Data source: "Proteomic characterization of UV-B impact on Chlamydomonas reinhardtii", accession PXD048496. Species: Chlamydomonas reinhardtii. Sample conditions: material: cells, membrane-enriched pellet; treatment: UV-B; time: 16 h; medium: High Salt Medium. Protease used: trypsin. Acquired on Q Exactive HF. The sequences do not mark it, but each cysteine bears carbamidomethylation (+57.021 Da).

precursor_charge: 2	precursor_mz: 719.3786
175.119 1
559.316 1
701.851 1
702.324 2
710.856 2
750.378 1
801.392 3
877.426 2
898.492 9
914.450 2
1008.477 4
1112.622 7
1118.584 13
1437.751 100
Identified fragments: y(1) at 175.119; y(5) at 559.316; y(8) at 898.492; y(10) at 1118.584; b(8) at 1008.477; prec-NH3^2 at 710.856; prec at 1437.751
Match: YRGYPIEELAAR [good]
Modifications: none
Chemical formula: C65H100N18O19
Monoisotopic mass: 1436.7412 Da
Bonds covered: 5 of 11
Source protein: Citrate synthase (CHLRE_03g149100v5, A0A2K3DVJ7)
Residues: 104-115